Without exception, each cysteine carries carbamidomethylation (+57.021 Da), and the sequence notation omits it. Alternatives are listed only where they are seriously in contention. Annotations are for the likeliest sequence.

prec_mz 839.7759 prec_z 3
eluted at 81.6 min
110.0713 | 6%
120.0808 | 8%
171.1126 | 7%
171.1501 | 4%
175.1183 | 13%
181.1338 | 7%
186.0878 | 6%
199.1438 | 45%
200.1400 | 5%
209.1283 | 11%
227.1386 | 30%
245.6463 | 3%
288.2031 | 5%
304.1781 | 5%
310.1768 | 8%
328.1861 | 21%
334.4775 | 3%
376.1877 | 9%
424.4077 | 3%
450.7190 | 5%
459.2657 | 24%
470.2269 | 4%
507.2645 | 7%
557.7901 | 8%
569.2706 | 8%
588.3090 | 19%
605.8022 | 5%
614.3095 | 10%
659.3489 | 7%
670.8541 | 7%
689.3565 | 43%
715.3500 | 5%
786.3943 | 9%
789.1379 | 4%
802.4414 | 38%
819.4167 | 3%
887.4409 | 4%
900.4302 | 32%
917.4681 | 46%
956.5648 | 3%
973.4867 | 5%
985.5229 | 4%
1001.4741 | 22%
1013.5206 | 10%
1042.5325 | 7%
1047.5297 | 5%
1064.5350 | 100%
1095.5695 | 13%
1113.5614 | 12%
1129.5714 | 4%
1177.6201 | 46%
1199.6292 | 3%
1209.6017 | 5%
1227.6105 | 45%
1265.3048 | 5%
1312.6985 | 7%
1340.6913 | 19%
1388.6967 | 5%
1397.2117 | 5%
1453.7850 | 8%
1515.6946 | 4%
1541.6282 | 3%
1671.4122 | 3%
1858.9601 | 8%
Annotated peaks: y1 +R at 175.1183; y2 +L at 288.2031; y4 +GN at 459.2657; y5 +E at 588.3090; y6 +T at 689.3565; y7 +I at 802.4414; y8 +D at 917.4681; y9 +F at 1064.5350; y10 +I at 1177.6201; y17 at 1858.9601; y20²⁺ +PPH at 1095.5695; b2 +[Acetyl]-AI at 227.1386; b3 +T at 328.1861; b6 +PPH at 659.3489; b10 at 1042.5325; b11 +A at 1113.5614; b12 +N at 1227.6105; b12²⁺ at 614.3095; b13 +I at 1340.6913; b13²⁺ at 670.8541; b14 +I at 1453.7850; y8-NH3²⁺ at 450.7190; b2-H2O at 209.1283; b3-H2O at 310.1768; b12-H2O at 1209.6017; b12-NH3²⁺ at 605.8022; a2 at 199.1438; a13 at 1312.6985; int. AN at 186.0878; int. IFD at 376.1877; int. PASQAN at 569.2706; imm. H at 110.0713; imm. F at 120.0808
Peptide: [Acetyl]-AITPPHPASQANIIFDITEGNLR (0.99)
Modified residues: acetylation on the N-terminus | Theoretical neutral mass: 2516.3023 Da | Precursor error: +1.4 ppm | Explained intensity: 77% | Bonds covered: 15 of 22 | Order taken from the database: A1-I2, P4-H6, P7-Q10, G20-N21

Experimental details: Origin (species): Homo sapiens. Sample conditions: clinical group: histologically normal; time: adult; material: urinary bladder; extract: SDS-PAGE gel protein fractionation; method: gel fractionation, LTQ Orbitrap Elite; fraction: 10. The protein sample was treated with trypsin for digestion. The technique used to fragment the peptides was HCD.